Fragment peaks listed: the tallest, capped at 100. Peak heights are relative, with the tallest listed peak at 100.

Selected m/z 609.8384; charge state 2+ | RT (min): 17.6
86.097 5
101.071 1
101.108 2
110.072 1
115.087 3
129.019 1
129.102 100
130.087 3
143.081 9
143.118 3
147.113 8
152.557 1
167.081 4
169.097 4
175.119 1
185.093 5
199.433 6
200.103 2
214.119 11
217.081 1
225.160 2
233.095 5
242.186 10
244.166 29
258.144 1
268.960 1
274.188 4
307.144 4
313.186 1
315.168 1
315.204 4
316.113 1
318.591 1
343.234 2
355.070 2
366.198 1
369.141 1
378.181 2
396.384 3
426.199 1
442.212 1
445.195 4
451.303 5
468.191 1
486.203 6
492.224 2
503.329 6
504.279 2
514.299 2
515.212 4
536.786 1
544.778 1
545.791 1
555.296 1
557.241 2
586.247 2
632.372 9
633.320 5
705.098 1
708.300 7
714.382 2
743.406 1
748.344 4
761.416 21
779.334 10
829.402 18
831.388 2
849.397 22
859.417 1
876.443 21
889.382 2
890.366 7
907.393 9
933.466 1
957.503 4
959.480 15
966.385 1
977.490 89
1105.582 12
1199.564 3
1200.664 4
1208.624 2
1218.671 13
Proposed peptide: LKTDEESLRK (confidence 99%)
Modifications: none
Formula: C51H91N15O19
Theoretical neutral mass: 1217.6616 Da
Mass error: +0.6 ppm
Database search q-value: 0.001
Stretches of unproven order: S7-R9
What each peak is: 129.102 y1-H2O, 977.490 y8, 876.443 y7, 761.416 y6, 959.480 y8-H2O, 1218.671 parent, 1105.582 y9, 242.186 b2, 632.372 y5, 147.113 y1, 503.329 y4, 86.097 imm. L/I, 130.087 y1-NH3, 101.108 imm. K, 225.160 b2-NH3, 343.234 b3, 859.417 y7-NH3, 544.778 y9-NH3²⁺, 743.406 y6-H2O, 536.786 b9²⁺
Probably mixed in: AAAVQASENAC[+57.0215]K (2+), giving 143.081 b2, 214.119 b3, 307.144 y2, 313.186 b4, 378.181 y3, 492.224 y4, 708.300 y6, 779.334 y7, 907.393 y8

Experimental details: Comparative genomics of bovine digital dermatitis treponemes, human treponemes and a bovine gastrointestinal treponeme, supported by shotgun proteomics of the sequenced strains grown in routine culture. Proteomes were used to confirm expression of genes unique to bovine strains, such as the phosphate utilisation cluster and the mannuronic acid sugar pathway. Sample details: organism: Treponema phagedenis; material: cell pellet. The proteins had been digested by trypsin. Instrument | Q Exactive.